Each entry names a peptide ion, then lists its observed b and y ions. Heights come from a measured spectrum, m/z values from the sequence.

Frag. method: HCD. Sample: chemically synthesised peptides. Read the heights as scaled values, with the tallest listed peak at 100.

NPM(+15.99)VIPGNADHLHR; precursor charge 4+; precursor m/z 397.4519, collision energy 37
175.119	100	y(1)
212.103	33	b(2)
281.664	27	y(4)²⁺
312.178	64	y(2)
339.178	3	y(5)²⁺
359.138	99	b(3)
374.696	9	y(6)²⁺
425.262	50	y(3)
431.718	5	y(7)²⁺
458.207	41	b(4)
460.228	26	y(8)²⁺
508.755	17	y(9)²⁺
562.321	99	y(4)
571.291	4	b(5)
677.348	36	y(5)
748.385	22	y(6)
862.428	13	y(7)
919.449	45	y(8)

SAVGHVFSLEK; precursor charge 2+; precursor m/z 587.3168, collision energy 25
147.113	29	y(1)
159.076	57	b(2)
258.145	14	b(3)
430.237	29	y(7)²⁺
452.225	14	b(5)
458.748	57	y(8)²⁺
508.282	100	y(9)²⁺
551.294	14	b(6)
623.340	29	y(5)
722.408	29	y(6)
859.467	14	y(7)
916.489	57	y(8)
1015.557	29	y(9)
1027.521	29	b(10)

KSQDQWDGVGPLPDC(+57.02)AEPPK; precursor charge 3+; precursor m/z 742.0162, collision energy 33
147.113	5	y(1)
244.166	15	y(2)
341.218	94	y(3)
344.193	3	b(3)
457.208	30	y(8)²⁺
459.220	4	b(4)
470.261	4	y(4)
473.207	2	b(8)²⁺
513.750	1	y(9)²⁺
541.298	3	y(5)
551.252	1	b(10)²⁺
562.276	1	y(10)²⁺
587.278	5	b(5)
590.787	4	y(11)²⁺
599.778	2	b(11)²⁺
701.329	13	y(6)
773.358	6	b(6)
816.356	8	y(7)
888.385	7	b(7)
913.408	100	y(8)
945.406	21	b(8)
1026.492	11	y(9)
1044.474	18	b(9)
1101.496	22	b(10)
1123.545	13	y(10)
1180.567	10	y(11)
1311.633	4	b(12)

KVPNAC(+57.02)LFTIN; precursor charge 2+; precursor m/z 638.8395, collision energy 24
133.061	76	y(1)
228.171	33	b(2)
246.145	49	y(2)
325.223	1	b(3)
347.193	20	y(3)
392.213	5	b(7)²⁺
439.266	4	b(4)
465.747	9	b(8)²⁺
494.261	14	y(4)
510.303	11	b(5)
516.271	60	b(9)²⁺
572.813	27	b(10)²⁺
607.345	2	y(5)
670.334	8	b(6)
767.376	4	y(6)
783.418	24	b(7)
930.487	52	b(8)
1031.534	100	b(9)
1049.508	31	y(9)
1144.618	58	b(10)

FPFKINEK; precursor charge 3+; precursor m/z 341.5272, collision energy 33
147.113	32	y(1)
245.128	23	b(2)
316.192	10	y(5)²⁺
374.213	5	b(6)²⁺
389.727	24	y(6)²⁺
390.198	83	y(3)
392.197	3	b(3)
438.253	11	y(7)²⁺
503.282	100	y(4)
631.377	76	y(5)
778.446	54	y(6)

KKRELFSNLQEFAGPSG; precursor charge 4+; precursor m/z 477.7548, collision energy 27
129.102	7	b(2)²⁺
163.071	8	y(2)
260.124	18	y(3)
317.146	12	y(4)
335.194	1	b(8)³⁺
372.889	3	b(9)³⁺
388.183	5	y(5)
401.750	1	b(6)²⁺
415.575	3	b(10)³⁺
445.266	4	b(7)²⁺
458.589	10	b(11)³⁺
502.288	100	b(8)²⁺
507.612	4	b(12)³⁺
531.291	8	b(13)³⁺
535.251	5	y(6)
550.298	11	b(14)³⁺
558.830	54	b(9)²⁺
622.859	20	b(10)²⁺
664.294	4	y(7)
687.380	35	b(11)²⁺
760.915	11	b(12)²⁺
796.433	6	b(13)²⁺
824.944	16	b(14)²⁺

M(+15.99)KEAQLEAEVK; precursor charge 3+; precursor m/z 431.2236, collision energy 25
147.113	14	y(1)
223.634	4	y(4)²⁺
238.612	2	b(4)²⁺
246.181	33	y(2)
276.138	5	b(2)
288.155	2	y(5)²⁺
302.642	19	b(5)²⁺
344.697	11	y(6)²⁺
359.184	6	b(6)²⁺
375.224	8	y(3)
405.180	7	b(3)
423.705	4	b(7)²⁺
446.261	79	y(4)
476.217	11	b(4)
572.814	5	y(10)²⁺
575.304	100	y(5)
604.276	49	b(5)
688.388	60	y(6)
717.360	10	b(6)

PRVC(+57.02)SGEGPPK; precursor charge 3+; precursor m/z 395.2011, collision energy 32
127.584	2	b(2)²⁺
147.113	19	y(1)
171.113	6	y(3)²⁺
177.118	3	b(3)²⁺
199.624	6	y(4)²⁺
244.166	64	y(2)
254.161	65	b(2)
257.134	16	b(4)²⁺
264.145	3	y(5)²⁺
300.650	6	b(5)²⁺
329.160	7	b(6)²⁺
341.218	63	y(3)
353.230	18	b(3)
393.682	13	b(7)²⁺
398.240	100	y(4)
422.193	25	b(8)²⁺
470.719	2	b(9)²⁺
513.260	30	b(4)
527.282	20	y(5)
543.772	14	y(10)²⁺
584.304	39	y(6)
600.292	16	b(5)
657.314	58	b(6)
671.336	25	y(7)
786.356	8	b(7)
831.367	4	y(8)
843.378	28	b(8)